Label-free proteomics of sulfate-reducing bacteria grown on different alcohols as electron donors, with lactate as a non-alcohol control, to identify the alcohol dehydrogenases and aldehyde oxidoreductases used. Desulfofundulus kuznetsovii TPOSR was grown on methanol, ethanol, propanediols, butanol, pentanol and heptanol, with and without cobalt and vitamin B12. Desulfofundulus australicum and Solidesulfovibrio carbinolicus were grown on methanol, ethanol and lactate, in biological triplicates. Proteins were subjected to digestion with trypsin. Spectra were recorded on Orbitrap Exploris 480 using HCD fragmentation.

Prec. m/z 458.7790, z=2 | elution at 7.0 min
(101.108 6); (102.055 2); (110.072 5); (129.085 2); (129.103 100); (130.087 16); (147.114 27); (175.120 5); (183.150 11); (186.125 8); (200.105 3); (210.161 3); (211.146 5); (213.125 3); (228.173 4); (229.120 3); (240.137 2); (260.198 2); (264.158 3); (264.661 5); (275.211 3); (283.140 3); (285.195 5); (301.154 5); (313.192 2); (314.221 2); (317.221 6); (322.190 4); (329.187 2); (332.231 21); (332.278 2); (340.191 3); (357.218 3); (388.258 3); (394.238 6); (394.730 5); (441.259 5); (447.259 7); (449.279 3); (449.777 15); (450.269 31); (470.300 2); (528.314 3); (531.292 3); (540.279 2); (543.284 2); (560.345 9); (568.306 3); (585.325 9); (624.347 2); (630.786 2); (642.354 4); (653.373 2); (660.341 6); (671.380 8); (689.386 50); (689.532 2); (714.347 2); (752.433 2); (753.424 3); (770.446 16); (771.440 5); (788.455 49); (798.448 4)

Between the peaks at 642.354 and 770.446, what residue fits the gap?
A gap of 128.092 fits lysine (K), residue mass 128.095.

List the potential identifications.
1. AATLIDGKK: high, 98%

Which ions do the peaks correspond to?
101.108 is imm K, 129.103 is y1-H2O, 130.087 is y1-NH3, 147.114 is y1, 275.211 is y2, 301.154 is internal-DGK, 314.221 is y3-H2O, 332.231 is y3, 357.218 is b4, 447.259 is y4, 449.777 is p-H2O^2, 450.269 is p-NH3^2, 470.300 is b5, 560.345 is y5, 585.325 is b6, 624.347 is b7-H2O, 642.354 is b7, 752.433 is b8-H2O, 753.424 is b8-NH3, 770.446 is b8

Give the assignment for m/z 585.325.
m/z 585.325, ion b6, the first 6 residues (AATLID), charge 1+.